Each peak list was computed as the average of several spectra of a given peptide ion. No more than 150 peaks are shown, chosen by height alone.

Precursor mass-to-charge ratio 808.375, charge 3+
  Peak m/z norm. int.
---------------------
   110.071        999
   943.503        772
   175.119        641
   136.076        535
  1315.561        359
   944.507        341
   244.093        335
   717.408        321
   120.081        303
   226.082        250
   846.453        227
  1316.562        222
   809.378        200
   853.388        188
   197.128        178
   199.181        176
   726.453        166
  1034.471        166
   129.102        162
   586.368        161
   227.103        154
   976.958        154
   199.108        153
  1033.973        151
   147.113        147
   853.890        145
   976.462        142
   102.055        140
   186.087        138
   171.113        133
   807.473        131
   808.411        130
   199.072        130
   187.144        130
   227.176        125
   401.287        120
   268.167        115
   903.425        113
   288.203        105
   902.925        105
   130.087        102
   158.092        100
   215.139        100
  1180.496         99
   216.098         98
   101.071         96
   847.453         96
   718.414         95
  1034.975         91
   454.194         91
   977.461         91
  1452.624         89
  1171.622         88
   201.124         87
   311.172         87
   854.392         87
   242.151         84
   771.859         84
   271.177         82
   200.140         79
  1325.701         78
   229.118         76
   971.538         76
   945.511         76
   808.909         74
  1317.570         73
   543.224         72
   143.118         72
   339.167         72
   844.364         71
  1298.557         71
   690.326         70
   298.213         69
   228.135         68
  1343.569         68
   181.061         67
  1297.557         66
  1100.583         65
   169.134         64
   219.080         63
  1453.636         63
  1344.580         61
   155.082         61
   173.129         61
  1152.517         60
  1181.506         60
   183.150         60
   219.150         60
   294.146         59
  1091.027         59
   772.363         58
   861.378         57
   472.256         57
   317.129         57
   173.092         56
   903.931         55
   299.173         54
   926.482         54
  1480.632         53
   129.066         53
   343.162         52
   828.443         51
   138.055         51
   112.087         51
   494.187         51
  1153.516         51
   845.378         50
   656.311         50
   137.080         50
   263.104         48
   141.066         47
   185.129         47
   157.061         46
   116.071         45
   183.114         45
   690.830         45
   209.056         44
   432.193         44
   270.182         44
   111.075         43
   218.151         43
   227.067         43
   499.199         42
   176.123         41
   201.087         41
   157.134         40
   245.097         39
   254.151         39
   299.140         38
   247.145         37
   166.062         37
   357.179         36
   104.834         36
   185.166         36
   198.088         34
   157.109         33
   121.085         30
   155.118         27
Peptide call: ENIDFVYYGGYHPEMGQILR, carrying a sodium ion in place of a proton (+21.982 Da) at an undetermined site (99%)
Interpreted peaks: imm. Q = 101.071, a1 = 102.055, imm. H = 110.071, imm. H M+1 = 111.075, imm. R-NH3 = 112.087, imm. F = 120.081, imm. F M+1 = 121.085, imm. Y = 136.076, imm. Y M+1 = 137.080, y1-H2O = 157.109, y1-NH3 = 158.092, y1 = 175.119, y1 M+1 = 176.123, internal-GQ = 186.087, internal-PE-CO = 199.108, internal-IL-CO = 199.181, internal-NI-CO = 200.140, a2 = 216.098, internal-FV-CO = 219.150, b2-H2O = 226.082, b2-NH3 = 227.067, internal-PE = 227.103, internal-IL = 227.176, internal-NI = 228.135, internal-QI = 242.151, b2 = 244.093, b2 M+1 = 245.097, internal-FV = 247.145, y2-NH3 = 271.177, y2 = 288.203, internal-GQI = 299.173, internal-MGQ = 317.129, b3-H2O = 339.167, b3 = 357.179, y3 = 401.287, y8^2+ = 472.256, b4 = 494.187, internal-PEMGQ = 543.224, y5 = 586.368, internal-PEMGQI = 656.311, y6 = 717.408, y6 M+1 = 718.414, y7-H2O = 828.443, y7 = 846.453, y7 M+1 = 847.453, y8-NH3 = 926.482, y8 = 943.503, y8 M+1 = 944.507, y8 M+2 = 945.511, y17^2+ = 1033.973, y17^2+ M+1 = 1034.471, y17^2+ M+2 = 1034.975, b10 = 1180.496, b10 M+1 = 1181.506, a11 = 1315.561, a11 M+1 = 1316.562, a11 M+2 = 1317.570, b11 = 1343.569, b11 M+1 = 1344.580

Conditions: Taxon: Escherichia coli. Fragmentation used: HCD.